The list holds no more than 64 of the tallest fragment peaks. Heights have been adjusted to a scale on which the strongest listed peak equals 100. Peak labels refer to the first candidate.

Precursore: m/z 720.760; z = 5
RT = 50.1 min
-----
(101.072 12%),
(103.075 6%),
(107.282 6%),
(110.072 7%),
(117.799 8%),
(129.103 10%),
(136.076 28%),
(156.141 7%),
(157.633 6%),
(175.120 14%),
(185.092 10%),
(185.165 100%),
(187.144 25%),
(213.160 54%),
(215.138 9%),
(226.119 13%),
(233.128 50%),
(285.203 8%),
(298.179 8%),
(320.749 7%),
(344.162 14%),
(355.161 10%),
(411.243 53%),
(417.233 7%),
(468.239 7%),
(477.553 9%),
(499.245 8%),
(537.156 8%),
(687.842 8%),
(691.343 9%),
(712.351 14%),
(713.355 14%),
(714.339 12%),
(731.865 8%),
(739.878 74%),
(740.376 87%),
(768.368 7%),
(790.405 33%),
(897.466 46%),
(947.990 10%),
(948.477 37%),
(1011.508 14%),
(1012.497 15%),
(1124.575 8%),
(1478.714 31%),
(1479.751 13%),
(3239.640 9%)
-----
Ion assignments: [(101.072, "imm(Q)"), (110.072, "imm(H)"), (136.076, "imm(Y)"), (175.120, "y1"), (185.165, "a2"), (187.144, "int TI-CO"), (213.160, "b2"), (215.138, "int TI"), (226.119, "int PQ"), (355.161, "int PQE"), (411.243, "y3"), (417.233, "int TTIT"), (691.343, "y11++"), (712.351, "y5"), (714.339, "b13-H2O++"), (739.878, "y12++"), (740.376, "y12++ isotope"), (790.405, "y13++"), (897.466, "y7"), (947.990, "y16++"), (1011.508, "y8")]
Matches: {"IVQTYHVNM(ox)AGTNPYTTITPQEINGKWDHVR": 0.90}
Modified residues: oxidation on M9 | Molecular formula: C159H243N45O49S | Share of listed intensity explained: 66% | Source protein: Alpha-actinin-1 (ACTN1, P12814) | Residues: 578-608

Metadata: Sample organism: Homo sapiens. Enzyme: trypsin. Acquired on Q Exactive HF.